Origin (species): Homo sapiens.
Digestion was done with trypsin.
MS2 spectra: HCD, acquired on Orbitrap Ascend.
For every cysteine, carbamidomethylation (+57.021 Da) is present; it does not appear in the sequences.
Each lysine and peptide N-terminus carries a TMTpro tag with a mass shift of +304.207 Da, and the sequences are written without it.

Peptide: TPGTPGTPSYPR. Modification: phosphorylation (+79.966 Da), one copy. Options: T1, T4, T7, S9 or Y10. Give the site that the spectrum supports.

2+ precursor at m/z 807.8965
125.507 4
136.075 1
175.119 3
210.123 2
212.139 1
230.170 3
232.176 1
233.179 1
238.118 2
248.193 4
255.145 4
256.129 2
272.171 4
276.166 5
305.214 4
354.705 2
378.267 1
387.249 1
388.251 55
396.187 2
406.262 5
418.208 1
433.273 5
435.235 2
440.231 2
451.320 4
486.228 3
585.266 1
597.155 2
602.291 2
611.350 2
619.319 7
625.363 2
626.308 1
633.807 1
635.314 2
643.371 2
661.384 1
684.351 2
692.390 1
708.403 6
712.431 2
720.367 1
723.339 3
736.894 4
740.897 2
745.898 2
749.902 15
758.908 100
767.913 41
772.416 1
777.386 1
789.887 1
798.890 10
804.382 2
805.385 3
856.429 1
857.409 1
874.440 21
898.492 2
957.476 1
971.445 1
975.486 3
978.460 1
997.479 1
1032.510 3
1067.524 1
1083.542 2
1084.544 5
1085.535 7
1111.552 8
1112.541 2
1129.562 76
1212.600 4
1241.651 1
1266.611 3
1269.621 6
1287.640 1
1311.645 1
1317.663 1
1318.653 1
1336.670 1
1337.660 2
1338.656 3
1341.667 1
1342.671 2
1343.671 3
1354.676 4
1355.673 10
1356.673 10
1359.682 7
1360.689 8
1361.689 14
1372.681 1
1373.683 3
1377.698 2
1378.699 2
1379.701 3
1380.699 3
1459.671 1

A fit to b1+ at 486.228, y10+ at 1032.510 and y11+ at 1129.562 is obtained with T1 and not with T4. The observation of b1+ at 486.228, y8+ at 874.440 and y11+ at 1129.562 is consistent with T1 and inconsistent with T7. Putting the modification on T1 matches y5+ at 619.319, y8+ at 874.440 and y11+ at 1129.562; putting it on S9 does not. The peptide is T[Phospho]PGTPGTPSYPR, with the modification on T1.

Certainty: secure, 99%
Peak annotations: [(136.075, "imm. Y"), (175.119, "y1+"), (238.118, "int PGT-H2O"), (255.145, "y2-NH3+"), (256.129, "int PGT"), (272.171, "y2+"), (305.214, "cleaved tag"), (418.208, "y3-NH3+"), (435.235, "y3+"), (486.228, "b1+"), (602.291, "y5-NH3+"), (619.319, "y5+"), (643.371, "b4-H3PO4+"), (720.367, "y6+"), (723.339, "b4-H2O+"), (758.908, "precursor-H3PO4++"), (777.386, "y7+"), (798.890, "precursor-H2O++"), (856.429, "y8-H2O+"), (857.409, "y8-NH3+"), (874.440, "y8+"), (898.492, "b7-H3PO4+"), (957.476, "y9-H2O+"), (975.486, "y9+"), (978.460, "b7-H2O+"), (1032.510, "y10+"), (1111.552, "y11-H2O+"), (1112.541, "y11-NH3+"), (1129.562, "y11+")]